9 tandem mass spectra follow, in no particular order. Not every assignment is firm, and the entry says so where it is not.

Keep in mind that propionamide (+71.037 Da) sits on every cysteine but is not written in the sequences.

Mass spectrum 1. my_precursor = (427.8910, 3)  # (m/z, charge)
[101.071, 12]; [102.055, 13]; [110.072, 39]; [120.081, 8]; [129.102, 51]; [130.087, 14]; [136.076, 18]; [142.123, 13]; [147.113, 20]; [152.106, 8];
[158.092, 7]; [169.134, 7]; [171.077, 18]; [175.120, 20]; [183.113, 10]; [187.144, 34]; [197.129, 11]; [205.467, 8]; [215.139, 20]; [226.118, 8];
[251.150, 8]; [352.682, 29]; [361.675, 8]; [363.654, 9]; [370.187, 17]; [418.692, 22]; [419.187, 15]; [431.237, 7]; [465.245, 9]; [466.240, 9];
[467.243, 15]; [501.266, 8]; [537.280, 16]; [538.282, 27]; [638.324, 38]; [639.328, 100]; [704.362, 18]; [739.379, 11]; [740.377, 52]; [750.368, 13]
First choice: unidentified

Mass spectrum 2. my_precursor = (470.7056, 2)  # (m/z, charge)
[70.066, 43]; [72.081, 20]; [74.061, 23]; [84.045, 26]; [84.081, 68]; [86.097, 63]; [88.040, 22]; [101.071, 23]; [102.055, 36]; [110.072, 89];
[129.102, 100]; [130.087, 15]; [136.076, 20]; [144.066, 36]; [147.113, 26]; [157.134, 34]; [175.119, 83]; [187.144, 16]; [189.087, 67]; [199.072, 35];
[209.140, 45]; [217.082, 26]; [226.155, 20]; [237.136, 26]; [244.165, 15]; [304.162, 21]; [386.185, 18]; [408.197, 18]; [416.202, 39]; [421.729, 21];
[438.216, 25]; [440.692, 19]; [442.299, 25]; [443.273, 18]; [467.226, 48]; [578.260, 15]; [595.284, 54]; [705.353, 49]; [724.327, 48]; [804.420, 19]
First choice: DTEQYER
ID confidence: 0.90
Formula: C38H57N11O17 | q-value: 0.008 | From protein: Periodic tryptophan protein 1 homolog (PWP1, Q13610) | Organism: Homo sapiens
Annotation:
[70.066, 43] [unknown]; [72.081, 20] [unknown]; [74.061, 23] [imm(T)]; [84.045, 26] [imm(E-H2O)]; [84.081, 68] [unknown]; [86.097, 63] [unknown]; [88.040, 22] [a1+]; [101.071, 23] [imm(Q)]; [102.055, 36] [imm(E)]; [110.072, 89] [unknown];
[129.102, 100] [unknown]; [130.087, 15] [unknown]; [136.076, 20] [imm(Y)]; [144.066, 36] [unknown]; [147.113, 26] [unknown]; [157.134, 34] [unknown]; [175.119, 83] [y1+]; [187.144, 16] [unknown]; [189.087, 67] [a2+]; [199.072, 35] [b2-H2O+];
[209.140, 45] [unknown]; [217.082, 26] [b2+]; [226.155, 20] [unknown]; [237.136, 26] [unknown]; [244.165, 15] [unknown]; [304.162, 21] [y2+]; [386.185, 18] [unknown]; [408.197, 18] [unknown]; [416.202, 39] [unknown]; [421.729, 21] [unknown];
[438.216, 25] [unknown]; [440.692, 19] [unknown]; [442.299, 25] [unknown]; [443.273, 18] [unknown]; [467.226, 48] [y3+]; [578.260, 15] [y4-NH3+]; [595.284, 54] [y4+]; [705.353, 49] [unknown]; [724.327, 48] [y5+]; [804.420, 19] [unknown]

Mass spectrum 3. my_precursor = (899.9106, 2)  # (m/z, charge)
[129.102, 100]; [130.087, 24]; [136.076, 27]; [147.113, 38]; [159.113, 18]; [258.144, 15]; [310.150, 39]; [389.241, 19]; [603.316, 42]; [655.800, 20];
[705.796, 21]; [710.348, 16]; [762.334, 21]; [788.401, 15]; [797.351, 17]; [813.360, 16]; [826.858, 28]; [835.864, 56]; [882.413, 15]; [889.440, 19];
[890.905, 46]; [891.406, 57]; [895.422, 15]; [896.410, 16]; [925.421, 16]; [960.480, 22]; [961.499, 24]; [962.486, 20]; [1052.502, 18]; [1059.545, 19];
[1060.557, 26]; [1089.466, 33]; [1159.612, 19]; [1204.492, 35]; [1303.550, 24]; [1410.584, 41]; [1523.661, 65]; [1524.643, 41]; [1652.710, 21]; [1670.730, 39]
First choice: not identified

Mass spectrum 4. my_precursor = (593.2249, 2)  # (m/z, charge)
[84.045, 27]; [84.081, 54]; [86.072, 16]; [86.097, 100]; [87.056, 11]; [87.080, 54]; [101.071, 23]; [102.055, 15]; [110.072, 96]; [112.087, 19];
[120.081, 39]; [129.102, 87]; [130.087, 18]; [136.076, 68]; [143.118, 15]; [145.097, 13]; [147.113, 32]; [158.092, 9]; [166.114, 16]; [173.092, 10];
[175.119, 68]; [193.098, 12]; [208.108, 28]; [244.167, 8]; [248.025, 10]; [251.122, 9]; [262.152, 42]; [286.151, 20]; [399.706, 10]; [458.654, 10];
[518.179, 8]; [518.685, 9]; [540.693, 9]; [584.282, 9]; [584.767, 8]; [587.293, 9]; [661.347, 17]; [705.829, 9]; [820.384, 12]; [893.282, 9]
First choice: no peptide assigned

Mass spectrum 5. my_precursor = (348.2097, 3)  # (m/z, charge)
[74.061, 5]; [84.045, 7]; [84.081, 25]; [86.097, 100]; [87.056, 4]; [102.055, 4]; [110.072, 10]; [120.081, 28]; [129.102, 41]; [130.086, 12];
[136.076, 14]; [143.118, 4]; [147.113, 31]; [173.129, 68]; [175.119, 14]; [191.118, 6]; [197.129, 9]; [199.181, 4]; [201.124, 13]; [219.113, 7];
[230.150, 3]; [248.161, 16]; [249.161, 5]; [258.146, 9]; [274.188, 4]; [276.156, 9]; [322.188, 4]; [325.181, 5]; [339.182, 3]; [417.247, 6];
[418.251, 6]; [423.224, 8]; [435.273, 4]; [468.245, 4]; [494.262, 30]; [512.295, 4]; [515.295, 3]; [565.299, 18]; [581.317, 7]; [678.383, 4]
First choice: unassigned

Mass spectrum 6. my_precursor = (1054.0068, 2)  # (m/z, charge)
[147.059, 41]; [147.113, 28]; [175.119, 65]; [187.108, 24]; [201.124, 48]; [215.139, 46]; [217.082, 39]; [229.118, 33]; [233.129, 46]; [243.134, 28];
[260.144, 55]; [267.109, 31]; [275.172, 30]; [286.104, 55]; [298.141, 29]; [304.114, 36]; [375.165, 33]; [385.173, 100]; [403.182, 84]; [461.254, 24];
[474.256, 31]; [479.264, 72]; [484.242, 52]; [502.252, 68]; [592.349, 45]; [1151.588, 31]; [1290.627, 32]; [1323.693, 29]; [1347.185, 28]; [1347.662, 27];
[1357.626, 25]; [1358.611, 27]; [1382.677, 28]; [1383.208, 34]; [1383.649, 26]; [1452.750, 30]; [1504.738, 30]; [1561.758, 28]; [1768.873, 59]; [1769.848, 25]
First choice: unknown

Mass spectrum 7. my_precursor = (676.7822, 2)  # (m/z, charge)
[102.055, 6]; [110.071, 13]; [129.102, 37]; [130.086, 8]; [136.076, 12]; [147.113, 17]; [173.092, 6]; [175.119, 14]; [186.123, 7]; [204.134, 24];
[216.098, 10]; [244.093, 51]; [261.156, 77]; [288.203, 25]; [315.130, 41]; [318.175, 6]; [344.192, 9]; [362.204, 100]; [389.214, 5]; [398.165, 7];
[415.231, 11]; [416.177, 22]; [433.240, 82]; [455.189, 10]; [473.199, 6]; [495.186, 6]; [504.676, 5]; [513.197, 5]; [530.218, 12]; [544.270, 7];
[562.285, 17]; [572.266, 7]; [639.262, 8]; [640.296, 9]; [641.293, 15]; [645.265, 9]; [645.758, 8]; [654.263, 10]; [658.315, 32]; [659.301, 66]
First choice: no reliable match

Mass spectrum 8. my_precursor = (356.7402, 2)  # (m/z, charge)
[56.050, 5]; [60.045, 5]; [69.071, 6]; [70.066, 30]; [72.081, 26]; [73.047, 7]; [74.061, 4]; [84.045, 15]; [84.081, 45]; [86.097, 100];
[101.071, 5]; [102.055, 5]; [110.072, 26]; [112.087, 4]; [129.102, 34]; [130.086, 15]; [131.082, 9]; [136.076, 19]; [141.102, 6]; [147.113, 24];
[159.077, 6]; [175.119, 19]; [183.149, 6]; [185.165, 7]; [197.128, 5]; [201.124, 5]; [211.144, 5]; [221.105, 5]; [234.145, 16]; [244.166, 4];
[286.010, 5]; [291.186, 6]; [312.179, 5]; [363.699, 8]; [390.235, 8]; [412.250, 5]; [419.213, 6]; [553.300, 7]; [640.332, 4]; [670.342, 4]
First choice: none found

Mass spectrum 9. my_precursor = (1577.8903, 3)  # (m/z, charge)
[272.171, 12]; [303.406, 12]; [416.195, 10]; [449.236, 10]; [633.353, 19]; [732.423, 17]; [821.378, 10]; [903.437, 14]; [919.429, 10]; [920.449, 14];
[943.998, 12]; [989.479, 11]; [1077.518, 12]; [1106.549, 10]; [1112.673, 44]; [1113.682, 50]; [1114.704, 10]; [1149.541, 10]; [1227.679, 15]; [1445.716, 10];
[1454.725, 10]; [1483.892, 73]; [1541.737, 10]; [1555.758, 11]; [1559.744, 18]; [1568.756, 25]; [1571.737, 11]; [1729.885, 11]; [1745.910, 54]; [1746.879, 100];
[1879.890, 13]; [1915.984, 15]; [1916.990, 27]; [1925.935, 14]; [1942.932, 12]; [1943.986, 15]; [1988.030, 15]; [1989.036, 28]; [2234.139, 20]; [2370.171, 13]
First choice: no reliable match

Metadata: Organism(s): Homo sapiens. Recorded for this sample: material: anti-Flag immunoprecipitate from whole-cell lysate; extract: Flag affinity pull-down, SDS-PAGE gel bands. The peptides result from digestion with trypsin. The spectra come from Q Exactive HF, and fragmentation was by HCD.